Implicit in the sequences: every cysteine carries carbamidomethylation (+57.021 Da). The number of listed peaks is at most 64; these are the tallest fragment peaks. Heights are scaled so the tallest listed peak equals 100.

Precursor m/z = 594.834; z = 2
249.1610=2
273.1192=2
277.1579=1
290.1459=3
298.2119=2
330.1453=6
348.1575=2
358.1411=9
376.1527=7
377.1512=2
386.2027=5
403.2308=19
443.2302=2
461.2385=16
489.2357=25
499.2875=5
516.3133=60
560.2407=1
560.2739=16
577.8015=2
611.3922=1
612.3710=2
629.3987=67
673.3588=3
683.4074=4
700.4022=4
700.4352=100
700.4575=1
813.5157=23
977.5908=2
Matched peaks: 290.1459 [y_2 +DR], 403.2308 [y_3 +L], 516.3133 [y_4 +L], 629.3987 [y_5 +I], 700.4352 [y_6 +A], 813.5157 [y_7 +L], 376.1527 [b_3 +(-18.01)-ETY], 489.2357 [b_4 +L], 560.2739 [b_5 +A], 673.3588 [b_6 +I], 273.1192 [y_2-NH3], 386.2027 [y_3-NH3], 499.2875 [y_4-NH3], 611.3922 [y_5-H2O], 612.3710 [y_5-NH3], 683.4074 [y_6-NH3], 358.1411 [b_3-H2O], 348.1575 [a_3], 461.2385 [a_4], 298.2119 [int. LAI]
Suggested sequence: (-18.01)-ETYLAILLDR - moderate
Precursor neutral mass: 1187.653 Da

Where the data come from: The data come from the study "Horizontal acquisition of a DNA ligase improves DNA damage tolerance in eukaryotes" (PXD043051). Species: Adineta vaga. Sample conditions: material: whole animal soluble protein extract. Digestion was done with trypsin. Data were collected on timsTOF Pro.